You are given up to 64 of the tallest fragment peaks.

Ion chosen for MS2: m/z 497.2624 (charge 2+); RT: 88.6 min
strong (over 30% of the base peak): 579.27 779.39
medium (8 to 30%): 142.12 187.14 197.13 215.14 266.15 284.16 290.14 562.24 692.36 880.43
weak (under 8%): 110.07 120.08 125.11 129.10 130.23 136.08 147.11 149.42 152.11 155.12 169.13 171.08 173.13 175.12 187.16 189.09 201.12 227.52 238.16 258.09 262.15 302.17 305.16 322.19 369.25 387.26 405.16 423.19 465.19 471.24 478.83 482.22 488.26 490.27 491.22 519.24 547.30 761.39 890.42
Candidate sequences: {"LTSIPC[Carbamidomethyl]FR": "99%"}
Modified residues: carbamidomethylation on C6; Mass error: -1.1 ppm; Share of listed intensity explained: 80%; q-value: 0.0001; Source protein: Cytochrome c oxidase assembly protein COX20, mitochondrial (COX20, Q04935); Protein's organism: Saccharomyces cerevisiae; Observed mass: 992.510 Da; Residues whose order the peaks leave open: none
Fragment assignments: 120.08 = immonium F, 171.08 = internal TS-H2O, 173.13 = internal SI-CO, 175.12 = y(1), 187.14 = a(2), 189.09 = internal TS, 197.13 = b(2)-H2O, 201.12 = internal SI, 215.14 = b(2), 258.09 = internal PC[Carbamidomethyl], 284.16 = b(3)-H2O, 290.14 = y(4) 2+, 302.17 = b(3), 305.16 = y(2)-NH3, 322.19 = y(2), 405.16 = internal PC[Carbamidomethyl]F, 465.19 = y(3)-NH3, 482.22 = y(3), 488.26 = parent-H2O 2+, 562.24 = y(4)-NH3, 579.27 = y(4), 692.36 = y(5), 779.39 = y(6), 880.43 = y(7)

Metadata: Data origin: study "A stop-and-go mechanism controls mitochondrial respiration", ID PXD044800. Source species: Saccharomyces cerevisiae. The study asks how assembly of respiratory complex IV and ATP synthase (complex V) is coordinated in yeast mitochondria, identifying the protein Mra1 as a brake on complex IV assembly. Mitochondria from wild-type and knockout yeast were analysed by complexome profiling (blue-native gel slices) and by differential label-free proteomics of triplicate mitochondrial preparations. Mitochondria solubilised in digitonin for blue-native PAGE slices, or in Laemmli buffer for SDS-PAGE sections; in-gel tryptic digestion; nano-LC C18 reversed phase; Orbitrap Exploris 480, positive mode, data-dependent HCD MS/MS, label-free. Sample conditions: material: mitochondria. Proteolysis was carried out with trypsin. The instrument was Orbitrap Exploris 480.